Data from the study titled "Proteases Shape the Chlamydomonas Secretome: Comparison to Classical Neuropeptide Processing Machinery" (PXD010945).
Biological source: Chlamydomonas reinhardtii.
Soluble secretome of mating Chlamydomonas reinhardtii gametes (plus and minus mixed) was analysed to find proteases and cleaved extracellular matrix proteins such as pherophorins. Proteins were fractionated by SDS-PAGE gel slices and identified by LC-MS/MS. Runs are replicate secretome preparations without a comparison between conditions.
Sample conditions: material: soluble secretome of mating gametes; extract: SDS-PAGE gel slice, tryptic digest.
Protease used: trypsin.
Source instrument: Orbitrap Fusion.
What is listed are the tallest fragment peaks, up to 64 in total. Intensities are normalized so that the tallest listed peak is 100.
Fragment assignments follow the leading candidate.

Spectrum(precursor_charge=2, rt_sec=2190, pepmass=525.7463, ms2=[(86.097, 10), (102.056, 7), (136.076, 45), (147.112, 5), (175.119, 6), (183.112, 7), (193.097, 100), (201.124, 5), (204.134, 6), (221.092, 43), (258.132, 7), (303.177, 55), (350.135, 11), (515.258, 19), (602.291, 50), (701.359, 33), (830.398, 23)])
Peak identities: imm E (102.056); imm Y (136.076); y1 (175.119); a2 (193.097); b2 (221.092); y4^2+ (258.132); y2 (303.177); b3 (350.135); y4 (515.258); y5 (602.291); y6 (701.359); y7 (830.398)
Proposed peptide: GYEVSPDQR - 0.99
Elemental formula: C44H67N13O17
Calculated mass: 1049.4778 Da
Explained intensity: 92%
Bond coverage: 6 of 8
Protein match: Acyl-[acyl-carrier-protein] hydrolase (CHLRE_06g256750v5, A8HY17)
Residues: 99-107
Taxon: Chlamydomonas reinhardtii
Neutral mass: 1049.478 Da